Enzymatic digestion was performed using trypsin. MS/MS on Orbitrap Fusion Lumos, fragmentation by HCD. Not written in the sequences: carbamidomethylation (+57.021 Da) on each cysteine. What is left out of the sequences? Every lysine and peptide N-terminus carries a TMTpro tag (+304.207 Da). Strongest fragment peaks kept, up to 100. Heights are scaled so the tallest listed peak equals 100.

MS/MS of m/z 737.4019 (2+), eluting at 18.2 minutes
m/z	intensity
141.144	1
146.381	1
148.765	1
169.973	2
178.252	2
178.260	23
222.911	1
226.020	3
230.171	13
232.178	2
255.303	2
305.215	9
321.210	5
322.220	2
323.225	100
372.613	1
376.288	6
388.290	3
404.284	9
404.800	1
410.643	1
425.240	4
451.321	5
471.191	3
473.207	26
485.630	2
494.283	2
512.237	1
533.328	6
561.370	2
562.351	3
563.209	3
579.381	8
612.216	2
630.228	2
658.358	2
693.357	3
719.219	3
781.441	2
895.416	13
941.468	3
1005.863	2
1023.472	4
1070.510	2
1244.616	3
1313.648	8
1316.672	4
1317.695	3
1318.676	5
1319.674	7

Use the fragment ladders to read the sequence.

With a charge of 2+, the precursor at m/z 737.4019 amounts to 1472.789 Da as a neutral molecule.

y ions: C-terminus first, starting mass water plus a proton (19.018):
y1 451.321: +432.303 = K(+304.21)
y2 579.381: +128.060 = Q
y4 781.441: +202.060 = maybe A + M, or D + S; order not shown
y5 941.468: +160.027 = C(+57.02)
y6 1070.510: +129.042 = E
Remaining mass between the last y ion and MH+: 403.29 = V with the terminal +304.21

From the N-terminus, the b series, with one proton (1.007) as its origin:
b1 404.284: +403.277 = V with the terminal +304.21
b2 533.328: +129.044 = E
b3 693.357: +160.029 = C(+57.02)
b5 895.416: +202.059 = maybe A + M, or D + S; order not shown
b6 1023.472: +128.056 = Q
Delta mass, final b ion to full peptide (MH+ minus water): 432.31 = K(+304.21)

Together the steps give VEC[202.059]QK, with each open stretch written as its mass.

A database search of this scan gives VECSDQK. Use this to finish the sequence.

202.059 Da is SD, whose residues add up to 202.059.
The peptide's calculated mass is 1472.779 Da.

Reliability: 99%
Peak identities: whole tag (305.215) | a1 (376.288) | b1 (404.284) | y1 (451.321) | b2 (533.328) | y2-H2O (561.370) | y2-NH3 (562.351) | y2 (579.381) | b3 (693.357) | y4 (781.441) | b5 (895.416) | y5 (941.468) | b6 (1023.472) | y6 (1070.510)